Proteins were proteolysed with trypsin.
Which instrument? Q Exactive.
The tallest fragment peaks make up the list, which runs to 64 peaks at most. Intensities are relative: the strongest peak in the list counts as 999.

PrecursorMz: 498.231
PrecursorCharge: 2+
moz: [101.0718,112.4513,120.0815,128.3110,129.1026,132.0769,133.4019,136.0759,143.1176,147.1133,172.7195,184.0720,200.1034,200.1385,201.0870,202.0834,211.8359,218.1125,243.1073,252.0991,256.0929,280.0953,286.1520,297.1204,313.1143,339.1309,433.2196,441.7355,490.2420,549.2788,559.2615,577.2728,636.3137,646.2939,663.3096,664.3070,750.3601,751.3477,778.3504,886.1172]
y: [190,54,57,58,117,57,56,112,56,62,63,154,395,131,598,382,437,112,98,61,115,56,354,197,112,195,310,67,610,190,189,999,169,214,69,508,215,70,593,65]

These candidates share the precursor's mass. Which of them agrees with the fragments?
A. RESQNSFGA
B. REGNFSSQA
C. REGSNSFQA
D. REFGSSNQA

(D)

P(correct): 0.99
Ions assigned:
b5	577.27
b4	490.24
y2-NH3	201.09
b7	778.35
b6	664.31
y2-H2O	200.10
internal SN	202.08
b2	286.15
b3	433.22
a7	750.36
b6-H2O	646.29
Imm-Q	101.07
a5	549.28
b5-H2O	559.26
a6	636.31
internal SN-H2O	184.07
y2	218.11
internal NQ	243.11
Imm-F	120.08